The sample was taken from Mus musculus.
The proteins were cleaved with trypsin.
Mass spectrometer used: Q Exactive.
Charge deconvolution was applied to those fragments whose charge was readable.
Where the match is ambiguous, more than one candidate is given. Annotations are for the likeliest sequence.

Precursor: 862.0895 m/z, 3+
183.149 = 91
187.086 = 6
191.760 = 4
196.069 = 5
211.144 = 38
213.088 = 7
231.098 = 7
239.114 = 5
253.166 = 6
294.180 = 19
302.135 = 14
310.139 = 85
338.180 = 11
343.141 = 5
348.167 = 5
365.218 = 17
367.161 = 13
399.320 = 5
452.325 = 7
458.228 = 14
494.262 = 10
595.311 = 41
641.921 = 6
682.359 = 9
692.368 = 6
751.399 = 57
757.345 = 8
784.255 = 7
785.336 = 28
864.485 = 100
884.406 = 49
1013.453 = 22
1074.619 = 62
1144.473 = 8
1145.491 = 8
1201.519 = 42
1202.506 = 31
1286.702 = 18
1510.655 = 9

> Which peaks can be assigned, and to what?
294.180 y2, 365.218 y3, 494.262 y4, 595.311 y5, 751.399 y7, 864.485 y8, 1074.619 y10, 1286.702 y12, 785.336 b6, 884.406 b7, 1013.453 b8, 1144.473 b9, 1201.519 b10, 1510.655 b13, 343.141 b3-H2O, 757.345 a6, 183.149 int(PI-CO), 211.144 int(PI), 213.088 int(PD), 231.098 int(TE), 239.114 int(TH), 302.135 int(TEA), 310.139 int(PPD), 338.180 int(THV), 367.161 int(GPPD)

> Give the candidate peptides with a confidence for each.
SSWWTHVEMGPPDPILGVTEAFK (prob. 99%)

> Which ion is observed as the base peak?
The ion y8 gives the peak at m/z 864.485; it corresponds to the last 8 residues (LGVTEAFK), charge 1+.

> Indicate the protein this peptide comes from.
Aspartate aminotransferase, mitochondrial (Got2, P05202), residues 30 to 52.

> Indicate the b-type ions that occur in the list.
b6, b7, b8, b9, b10 and b13.

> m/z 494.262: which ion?
That's y4 at m/z 494.262, in other words the last 4 residues (EAFK), charge 1+.